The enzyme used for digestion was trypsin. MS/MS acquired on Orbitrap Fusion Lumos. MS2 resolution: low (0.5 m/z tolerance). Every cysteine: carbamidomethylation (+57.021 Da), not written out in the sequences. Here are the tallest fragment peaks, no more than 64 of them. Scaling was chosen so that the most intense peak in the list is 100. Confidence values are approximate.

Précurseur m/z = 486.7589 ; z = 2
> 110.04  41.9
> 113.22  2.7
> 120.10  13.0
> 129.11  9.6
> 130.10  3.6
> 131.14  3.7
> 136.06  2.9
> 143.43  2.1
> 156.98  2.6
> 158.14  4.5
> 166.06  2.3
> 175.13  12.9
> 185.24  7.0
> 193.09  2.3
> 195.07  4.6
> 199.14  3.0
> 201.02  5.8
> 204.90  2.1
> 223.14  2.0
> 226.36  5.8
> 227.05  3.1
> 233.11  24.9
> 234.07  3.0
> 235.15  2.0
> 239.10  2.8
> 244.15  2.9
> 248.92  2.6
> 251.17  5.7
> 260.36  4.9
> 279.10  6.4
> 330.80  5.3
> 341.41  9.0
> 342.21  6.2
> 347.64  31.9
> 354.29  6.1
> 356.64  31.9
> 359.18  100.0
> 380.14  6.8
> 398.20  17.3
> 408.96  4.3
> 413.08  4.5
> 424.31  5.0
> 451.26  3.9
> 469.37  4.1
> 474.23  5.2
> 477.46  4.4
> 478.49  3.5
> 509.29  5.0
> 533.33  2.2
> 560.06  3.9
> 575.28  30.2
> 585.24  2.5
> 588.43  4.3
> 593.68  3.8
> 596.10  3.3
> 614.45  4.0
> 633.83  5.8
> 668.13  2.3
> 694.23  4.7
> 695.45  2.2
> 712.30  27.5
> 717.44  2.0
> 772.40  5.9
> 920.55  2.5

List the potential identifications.
EASARVDPK
Certainty: good

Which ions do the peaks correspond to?
129.11 (y1-H2O); 201.02 (b2); 244.15 (y2); 359.18 (y3 or b4); 712.30 (b7-NH3); 772.40 (y7)

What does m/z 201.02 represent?
The peak at m/z 201.02 is b2: the first 2 residues (EA), charge 1+.